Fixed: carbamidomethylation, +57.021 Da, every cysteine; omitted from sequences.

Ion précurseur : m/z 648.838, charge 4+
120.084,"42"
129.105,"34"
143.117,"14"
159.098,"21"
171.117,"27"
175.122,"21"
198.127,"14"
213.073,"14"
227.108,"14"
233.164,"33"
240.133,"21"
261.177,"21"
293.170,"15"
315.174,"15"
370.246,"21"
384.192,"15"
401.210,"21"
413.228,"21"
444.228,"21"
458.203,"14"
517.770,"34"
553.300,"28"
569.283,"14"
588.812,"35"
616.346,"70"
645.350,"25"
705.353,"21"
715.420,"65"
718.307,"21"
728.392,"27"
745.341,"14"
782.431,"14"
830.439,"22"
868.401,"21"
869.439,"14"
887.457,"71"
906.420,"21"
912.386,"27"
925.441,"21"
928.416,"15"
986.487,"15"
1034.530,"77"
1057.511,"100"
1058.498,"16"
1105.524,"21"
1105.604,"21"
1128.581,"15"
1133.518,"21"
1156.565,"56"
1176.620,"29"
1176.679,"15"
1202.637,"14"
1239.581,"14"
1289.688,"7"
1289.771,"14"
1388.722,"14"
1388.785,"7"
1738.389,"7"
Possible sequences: {"VANILRDDCVFLAAFGDVSKPER": "99%"}
Mods: only the fixed ones | Chemical formula: C114H182N32O35S | Calculated mass: 2591.3166 Da | Matched intensity: 52% | Bond coverage: 11 of 22 | Residues whose order the peaks leave open: V1-C9, S19-K20, P21-E22
Fragment annotation: 120.08 = imm. F; 143.12 = a2; 175.12 = y1; 384.19 = y3-NH3; 401.21 = y3; 444.23 = y8 2+; 517.77 = y9 2+; 588.81 = y11 2+; 616.35 = y5; 645.35 = y12 2+; 715.42 = y6; 830.44 = y7; 869.44 = y8-H2O; 887.46 = y8; 1034.53 = y9; 1057.51 = b9; 1128.58 = a10; 1156.57 = b10; 1176.62 = y11; 1289.69 = y12

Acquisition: Origin (species): Cyprinus carpio. Sample details: material: skin mucus; treatment: Ichthyophthirius multifiliis exposure by cohabitation; time: 1 day post-exposure; group: exposed 1 day. Proteins were proteolysed with trypsin. Instrument: TripleTOF 5600.